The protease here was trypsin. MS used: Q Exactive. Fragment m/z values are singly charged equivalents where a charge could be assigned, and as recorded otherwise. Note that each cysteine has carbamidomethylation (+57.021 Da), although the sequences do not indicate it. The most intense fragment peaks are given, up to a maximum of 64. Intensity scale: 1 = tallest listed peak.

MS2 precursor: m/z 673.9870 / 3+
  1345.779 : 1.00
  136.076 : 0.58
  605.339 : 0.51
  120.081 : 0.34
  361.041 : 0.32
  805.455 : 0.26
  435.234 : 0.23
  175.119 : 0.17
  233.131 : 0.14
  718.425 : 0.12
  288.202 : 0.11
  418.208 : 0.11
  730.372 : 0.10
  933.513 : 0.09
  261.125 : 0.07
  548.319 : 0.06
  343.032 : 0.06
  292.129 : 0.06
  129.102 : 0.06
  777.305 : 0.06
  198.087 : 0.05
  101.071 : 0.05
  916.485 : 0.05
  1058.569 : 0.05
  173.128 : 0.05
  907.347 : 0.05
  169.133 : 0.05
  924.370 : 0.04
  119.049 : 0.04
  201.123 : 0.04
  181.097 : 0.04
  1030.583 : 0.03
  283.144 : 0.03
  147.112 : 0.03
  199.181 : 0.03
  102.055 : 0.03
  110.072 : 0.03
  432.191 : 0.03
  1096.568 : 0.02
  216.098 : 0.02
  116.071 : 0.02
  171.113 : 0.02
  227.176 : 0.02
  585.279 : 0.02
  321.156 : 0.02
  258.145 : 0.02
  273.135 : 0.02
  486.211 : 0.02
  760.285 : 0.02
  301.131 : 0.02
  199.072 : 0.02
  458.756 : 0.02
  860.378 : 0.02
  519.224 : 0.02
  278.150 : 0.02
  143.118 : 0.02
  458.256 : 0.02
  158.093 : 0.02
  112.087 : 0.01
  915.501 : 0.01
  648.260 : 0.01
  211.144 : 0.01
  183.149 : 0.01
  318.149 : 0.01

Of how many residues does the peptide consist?
17 residues long.

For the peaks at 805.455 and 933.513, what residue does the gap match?
A gap of 128.058 fits glutamine (Q), residue mass 128.059.

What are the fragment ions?
175.119 y1; 435.234 y3; 548.319 y4; 605.339 y5; 718.425 y6; 805.455 y7; 933.513 y8; 1096.568 y9; 261.125 b2; 318.149 b3; 432.191 b4; 519.224 b5; 648.260 b6; 777.305 b7; 924.370 b8; 158.093 y1-NH3; 321.156 y2-NH3; 418.208 y3-NH3; 915.501 y8-H2O; 916.485 y8-NH3; 458.256 y8-H2O^2+; 760.285 b7-NH3; 860.378 b8-CH4SO; 907.347 b8-NH3; 233.131 a2; 143.118 internal-IG-CO; 171.113 internal-IG; 173.128 internal-SL-CO; 183.149 internal-LP-CO; 198.087 internal-QS-H2O; 201.123 internal-SL; 211.144 internal-LP; 216.098 internal-QS; 258.145 internal-SLG; 292.129 internal-YQ; 101.071 imm Q; 102.055 imm E; 112.087 imm R-NH3; 120.081 imm F; 136.076 imm Y; 458.756 y8-H2O^2+ M+1

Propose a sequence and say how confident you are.
M(ox)IGNSEEFYQSLGLPYR [99%]

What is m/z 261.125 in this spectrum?
That's b2 at m/z 261.125, in other words the first 2 residues (MI), charge 1+.